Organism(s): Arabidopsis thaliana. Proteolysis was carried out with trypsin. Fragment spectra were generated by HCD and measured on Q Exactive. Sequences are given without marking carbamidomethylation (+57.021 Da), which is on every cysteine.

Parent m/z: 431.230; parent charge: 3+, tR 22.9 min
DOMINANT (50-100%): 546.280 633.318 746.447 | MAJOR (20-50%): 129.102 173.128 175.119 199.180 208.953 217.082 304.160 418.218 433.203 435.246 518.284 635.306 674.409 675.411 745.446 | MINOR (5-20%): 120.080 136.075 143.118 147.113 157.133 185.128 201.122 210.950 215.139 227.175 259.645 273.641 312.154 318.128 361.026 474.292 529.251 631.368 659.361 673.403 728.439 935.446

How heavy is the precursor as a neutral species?
That works out to 1290.668 Da: (m/z − 1.00728) × 3.

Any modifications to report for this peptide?
No modifications to list.

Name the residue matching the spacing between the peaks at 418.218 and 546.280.
Observed 128.062, residue mass 128.059, matched to glutamine (Q).

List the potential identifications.
RFNQLSIEER - high

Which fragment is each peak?
ion	m/z
b4	546.280
y5	633.318
y2	304.160
y3	433.203
b3	418.218
y1	175.119
a4	518.284
F immonium	120.080
b4-NH3	529.251
b5	659.361
a5	631.368
b4^2+	273.641

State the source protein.
FLUCTUATING-LIGHT-ACCLIMATION protein 1, chloroplastic (FLAP1, Q8RWI0), residues 281 to 290 (not unique: other genes encoding it, 1).

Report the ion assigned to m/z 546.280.
The ion observed at m/z 546.280 is b4. It represents the first 4 residues (RFNQ), charge 1+.